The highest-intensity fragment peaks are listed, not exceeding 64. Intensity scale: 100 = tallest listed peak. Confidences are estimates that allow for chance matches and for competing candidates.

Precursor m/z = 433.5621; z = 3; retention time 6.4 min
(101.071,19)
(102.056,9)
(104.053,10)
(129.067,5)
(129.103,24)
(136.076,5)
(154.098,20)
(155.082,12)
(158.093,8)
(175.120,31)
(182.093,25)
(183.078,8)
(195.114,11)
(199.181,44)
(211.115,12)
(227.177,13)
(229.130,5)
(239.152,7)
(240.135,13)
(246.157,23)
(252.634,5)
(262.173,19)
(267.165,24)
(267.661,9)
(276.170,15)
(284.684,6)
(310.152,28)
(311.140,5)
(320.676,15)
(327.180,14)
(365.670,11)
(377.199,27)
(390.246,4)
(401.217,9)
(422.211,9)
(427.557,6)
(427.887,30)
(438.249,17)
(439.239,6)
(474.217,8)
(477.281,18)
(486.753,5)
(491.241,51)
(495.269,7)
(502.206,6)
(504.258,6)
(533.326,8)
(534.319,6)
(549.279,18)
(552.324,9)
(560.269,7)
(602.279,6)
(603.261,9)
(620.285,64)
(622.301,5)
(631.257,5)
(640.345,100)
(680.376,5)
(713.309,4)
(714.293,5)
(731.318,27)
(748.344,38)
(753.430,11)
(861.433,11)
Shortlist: unidentified
Precursor neutral mass: 1297.664 Da

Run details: The origin of the sample is Acididesulfobacillus acetoxydans. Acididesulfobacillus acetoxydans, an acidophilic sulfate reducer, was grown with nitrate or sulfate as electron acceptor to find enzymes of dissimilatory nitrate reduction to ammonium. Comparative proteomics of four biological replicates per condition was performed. Recorded for this sample: strain: DSM 29876; material: cells; medium: anoxic basal medium with glycerol and yeast extract; time: mid-exponential phase; treatment: sulfate as electron acceptor (20 mM sulfate). Peptides were generated by digestion with trypsin. Fragmentation by HCD; spectra measured on Orbitrap Exploris 480.